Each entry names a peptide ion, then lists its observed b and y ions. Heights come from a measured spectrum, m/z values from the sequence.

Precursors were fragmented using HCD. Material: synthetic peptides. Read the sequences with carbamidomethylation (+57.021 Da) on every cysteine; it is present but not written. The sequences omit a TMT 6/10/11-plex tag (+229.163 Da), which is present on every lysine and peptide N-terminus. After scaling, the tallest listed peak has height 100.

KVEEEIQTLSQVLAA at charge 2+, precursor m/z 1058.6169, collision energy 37
161.092[2] [y2] 274.176[1] [y3] 587.428[9] [b1] 657.887[100] [b7^2] 708.411[91] [b8^2] 764.953[27] [b9^2]
808.469[29] [b10^2] 815.539[6] [b3] 872.498[15] [b11^2] 922.032[2] [b12^2] 944.582[6] [b4] 1073.624[19] [b5]
1186.708[16] [b6] 1314.767[11] [b7] 1415.815[4] [b8] 1528.899[2] [b9] 1615.931[1] [b10]

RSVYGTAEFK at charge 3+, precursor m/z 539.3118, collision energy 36
193.639[6] [b1^2] 237.155[12] [b2^2] 262.176[8] [y2^2] 286.690[6] [b3^2] 368.221[10] [b4^2] 376.276[76] [y1]
386.271[5] [b1] 396.732[15] [b5^2] 447.256[35] [b6^2] 482.774[30] [b7^2] 523.344[100] [y2] 547.296[54] [b8^2]
572.372[4] [b3] 620.830[8] [b9^2] 652.387[56] [y3] 723.424[35] [y4] 735.435[5] [b4] 792.457[9] [b5]
824.472[7] [y5] 881.493[12] [y6] 893.504[10] [b6] 964.541[8] [b7] 1044.556[4] [y7] 1093.584[15] [b8]
1143.625[2] [y8] 1230.657[2] [y9] 1240.652[3] [b9]

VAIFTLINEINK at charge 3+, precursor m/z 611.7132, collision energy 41
329.239[20] [b1] 376.276[39] [y1] 400.276[42] [b2] 490.319[100] [y2] 513.360[82] [b3] 603.403[45] [y3]
660.428[60] [b4] 732.445[17] [y4] 761.476[93] [b5] 846.488[24] [y5] 874.560[32] [b6] 959.572[4] [y6]
987.644[4] [b7]

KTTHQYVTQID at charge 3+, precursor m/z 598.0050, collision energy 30
134.045[8] [y1] 247.129[32] [y2] 344.742[1] [b2^2] 375.187[3] [y3] 395.265[2] [b3^2] 463.795[22] [b4^2]
476.235[2] [y4] 527.824[55] [b5^2] 609.356[87] [b6^2] 658.890[93] [b7^2] 709.414[66] [b8^2] 773.443[100] [b9^2]
926.582[2] [b4]

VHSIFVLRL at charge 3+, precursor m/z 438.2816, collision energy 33
132.102[1] [y1] 233.652[42] [b2^2] 277.168[42] [b3^2] 288.203[7] [y2] 329.239[27] [b1] 333.710[5] [b4^2]
401.287[20] [y3] 407.245[2] [b5^2] 466.298[36] [b2] 500.355[34] [y4] 553.330[37] [b3] 647.424[100] [y5]
666.414[6] [b4] 760.508[13] [y6] 813.482[3] [b5] 847.540[8] [y7]

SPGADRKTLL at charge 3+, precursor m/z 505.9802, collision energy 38
132.102[54] [y1] 245.186[9] [y2] 317.202[72] [b1] 407.224[19] [b6^2] 430.300[100] [y5^2] 471.276[43] [b3]
487.813[4] [y6^2] 542.314[41] [b4] 551.843[7] [y8^2] 600.369[100] [y9^2] 657.341[52] [b5] 703.492[15] [y4]
813.442[4] [b6]

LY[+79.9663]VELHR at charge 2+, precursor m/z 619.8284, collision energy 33
175.119[100] [y1] 312.178[28] [y2] 343.254[14] [b1] 425.262[36] [y3] 532.773[13] [b6^2] 554.305[4] [y4]
586.284[8] [b2] 653.373[4] [y5] 685.352[6] [b3] 814.395[35] [b4] 896.403[8] [y6] 927.479[27] [b5]
1064.538[24] [b6]

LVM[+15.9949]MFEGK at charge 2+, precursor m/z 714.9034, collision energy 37
343.254[100] [b1] 376.276[32] [y1] 433.297[57] [y2] 442.323[57] [b2] 562.340[33] [y3] 589.358[9] [b3]
709.408[33] [y4] 720.399[4] [b4] 840.449[31] [y5] 867.467[4] [b5] 987.484[3] [y6] 996.510[3] [b6]
1053.531[6] [b7] 1086.552[3] [y7]

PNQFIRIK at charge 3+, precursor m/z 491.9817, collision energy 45
323.234[2] [y3^2] 327.223[2] [b1] 376.276[100] [y1] 379.776[2] [y4^2] 441.266[60] [b2] 453.310[4] [y5^2]
489.360[57] [y2] 493.293[8] [b6^2] 517.340[4] [y6^2] 569.324[91] [b3] 574.361[6] [y7^2] 645.461[4] [y3]
716.393[36] [b4] 758.545[4] [y4] 829.477[13] [b5] 905.613[4] [y5] 1033.672[2] [y6] 1147.715[9] [y7]